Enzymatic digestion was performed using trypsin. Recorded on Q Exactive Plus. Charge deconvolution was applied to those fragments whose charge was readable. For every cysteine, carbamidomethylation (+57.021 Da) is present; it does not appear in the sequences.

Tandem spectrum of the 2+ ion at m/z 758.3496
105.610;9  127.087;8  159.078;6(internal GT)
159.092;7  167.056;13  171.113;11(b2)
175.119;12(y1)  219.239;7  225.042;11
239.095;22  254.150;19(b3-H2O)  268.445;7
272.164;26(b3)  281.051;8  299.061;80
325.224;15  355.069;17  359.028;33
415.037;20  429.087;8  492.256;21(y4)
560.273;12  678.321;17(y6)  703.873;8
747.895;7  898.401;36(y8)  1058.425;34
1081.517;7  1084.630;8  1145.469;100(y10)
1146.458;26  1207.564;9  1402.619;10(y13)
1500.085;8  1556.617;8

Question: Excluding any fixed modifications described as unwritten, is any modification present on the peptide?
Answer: No, nothing to report.

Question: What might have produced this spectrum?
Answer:
- IGTVSCGYADGYPR (99%)

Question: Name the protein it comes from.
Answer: Alanine racemase, biosynthetic (alr, Q9HUN4), residues 266 to 279.

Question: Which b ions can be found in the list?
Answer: b2 and b3.

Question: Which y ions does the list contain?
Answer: y1, y4, y6, y8, y10 and y13.